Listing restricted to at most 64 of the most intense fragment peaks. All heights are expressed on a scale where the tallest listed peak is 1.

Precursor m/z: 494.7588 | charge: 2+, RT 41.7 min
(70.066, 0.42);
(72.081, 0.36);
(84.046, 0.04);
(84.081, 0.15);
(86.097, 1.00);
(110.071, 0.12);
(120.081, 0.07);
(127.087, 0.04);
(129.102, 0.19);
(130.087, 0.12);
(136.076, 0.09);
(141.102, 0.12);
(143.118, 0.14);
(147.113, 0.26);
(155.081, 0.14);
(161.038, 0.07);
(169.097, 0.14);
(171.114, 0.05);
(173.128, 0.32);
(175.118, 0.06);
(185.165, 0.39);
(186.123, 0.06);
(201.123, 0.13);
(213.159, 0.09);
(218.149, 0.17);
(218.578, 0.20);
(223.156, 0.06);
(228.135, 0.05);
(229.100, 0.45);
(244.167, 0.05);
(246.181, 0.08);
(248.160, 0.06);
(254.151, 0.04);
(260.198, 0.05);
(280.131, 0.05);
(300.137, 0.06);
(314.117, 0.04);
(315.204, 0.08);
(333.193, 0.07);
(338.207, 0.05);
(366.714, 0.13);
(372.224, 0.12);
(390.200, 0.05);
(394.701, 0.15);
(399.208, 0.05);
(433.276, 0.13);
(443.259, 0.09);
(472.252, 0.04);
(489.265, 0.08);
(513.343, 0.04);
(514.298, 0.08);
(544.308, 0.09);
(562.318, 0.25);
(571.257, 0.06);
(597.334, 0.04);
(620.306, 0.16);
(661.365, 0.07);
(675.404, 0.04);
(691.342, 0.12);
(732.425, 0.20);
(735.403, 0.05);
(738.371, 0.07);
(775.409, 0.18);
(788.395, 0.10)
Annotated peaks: {"70.07": "imm P", "72.08": "imm V", "84.08": "imm K-NH3", "86.10": "imm L/I", "129.10": "y1-H2O", "130.09": "y1-NH3", "141.10": "internal PA-CO", "147.11": "y1", "169.10": "internal PA", "173.13": "a2", "201.12": "b2", "218.15": "y2", "300.14": "internal PAM", "390.20": "y4", "394.70": "y8++", "399.21": "internal PAMV", "489.27": "y5", "571.26": "internal PAMVGD", "620.31": "y6", "691.34": "y7", "788.40": "y8"}
Proposed sequence: SLPAMVGDAK
How sure: firm
Molecular formula: C42H73N11O14S | Precursor error: -2.9 ppm | Matched intensity: 49% | Bonds covered: 7 of 9 | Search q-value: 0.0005 | Neutral mass: 987.503 Da | Residues whose order the peaks leave open: S1-L2, G7-D8

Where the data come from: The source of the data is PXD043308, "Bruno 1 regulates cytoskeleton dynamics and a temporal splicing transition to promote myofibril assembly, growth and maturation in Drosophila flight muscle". Material from Drosophila melanogaster was analysed. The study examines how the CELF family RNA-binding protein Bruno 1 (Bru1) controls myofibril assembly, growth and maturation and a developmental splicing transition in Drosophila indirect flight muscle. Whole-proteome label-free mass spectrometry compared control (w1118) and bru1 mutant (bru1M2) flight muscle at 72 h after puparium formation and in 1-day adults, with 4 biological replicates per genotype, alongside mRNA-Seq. Conditions of this sample: material: flight muscle. The proteins underwent trypsin digestion. MS instrument: Q Exactive HF | fragmentation: HCD.